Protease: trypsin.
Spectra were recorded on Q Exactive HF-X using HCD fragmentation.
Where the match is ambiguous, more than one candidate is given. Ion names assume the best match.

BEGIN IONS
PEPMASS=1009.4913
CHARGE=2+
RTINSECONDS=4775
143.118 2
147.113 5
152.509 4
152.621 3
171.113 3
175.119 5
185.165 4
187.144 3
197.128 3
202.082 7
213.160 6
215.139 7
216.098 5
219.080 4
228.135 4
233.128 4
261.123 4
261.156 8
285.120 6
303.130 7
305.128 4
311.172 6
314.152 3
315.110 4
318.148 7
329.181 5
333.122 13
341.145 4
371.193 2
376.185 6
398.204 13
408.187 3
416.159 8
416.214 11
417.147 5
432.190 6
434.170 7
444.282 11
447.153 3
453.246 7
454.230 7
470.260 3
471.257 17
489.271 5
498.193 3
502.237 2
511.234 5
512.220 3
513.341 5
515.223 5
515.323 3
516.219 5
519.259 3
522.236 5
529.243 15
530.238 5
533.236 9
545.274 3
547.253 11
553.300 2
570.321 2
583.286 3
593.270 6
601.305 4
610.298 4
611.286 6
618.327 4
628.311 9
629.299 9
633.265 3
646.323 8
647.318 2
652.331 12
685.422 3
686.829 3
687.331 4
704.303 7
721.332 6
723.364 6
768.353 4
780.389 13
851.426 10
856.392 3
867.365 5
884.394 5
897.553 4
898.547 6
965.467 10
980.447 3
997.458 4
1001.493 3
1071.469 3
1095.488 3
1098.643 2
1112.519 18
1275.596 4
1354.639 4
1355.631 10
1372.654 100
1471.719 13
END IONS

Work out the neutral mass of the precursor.
2016.968 Da, where the mass equals 2 times (m/z − 1.00728).

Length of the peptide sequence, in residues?
Residue count: 18.

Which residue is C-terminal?
Lysine, symbol K.

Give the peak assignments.
147.113: y(1)+, 187.144: a(2)+, 197.128: b(2)-H2O+, 202.082: internal NS, 215.139: b(2)+, 216.098: internal TN, 219.080: internal SM, 233.128: internal PY-CO, 261.123: internal PY, 261.156: y(2)+, 285.120: internal TNS-H2O, 303.130: internal TNS, 311.172: b(3)-H2O+, 315.110: internal NSM-H2O, 318.148: internal SMV, 329.181: b(3)+, 333.122: internal NSM, 376.185: y(3)+, 398.204: b(4)-H2O+, 416.214: b(4)+, 432.190: internal NSMV, 434.170: internal TNSM, 471.257: y(4)-H2O+, 489.271: y(4)+, 519.259: a(5)+, 522.236: internal PYFN, 529.243: b(5)-H2O+, 547.253: b(5)+, 593.270: internal PYFNA, 618.327: a(6)+, 628.311: b(6)-H2O+, 629.299: b(6)-NH3+, 646.323: b(6)+, 652.331: y(5)+, 686.829: y(12)++, 687.331: y(12)++ iso1, 723.364: y(6)+, 780.389: y(7)+, 851.426: y(8)+, 965.467: y(9)+, 1275.596: y(11)+, 1354.639: y(12)-H2O+, 1355.631: y(12)-NH3+, 1372.654: y(12)+, 1471.719: y(13)+

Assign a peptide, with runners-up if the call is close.
- LTNSMVPYFNAGAYLDNK, probability 0.99

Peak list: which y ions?
y1, y2, y3, y4, y5, y6, y7, y8, y9, y11, y12 and y13.

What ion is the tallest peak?
m/z 1372.654 is labelled y(12)+, which refers to the last 12 residues (PYFNAGAYLDNK), charge 1+.

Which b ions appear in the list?
b2, b3, b4, b5 and b6.

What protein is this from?
H/ACA ribonucleoprotein complex subunit (Esi_0112_0078, D8LD14), residues 60 to 77.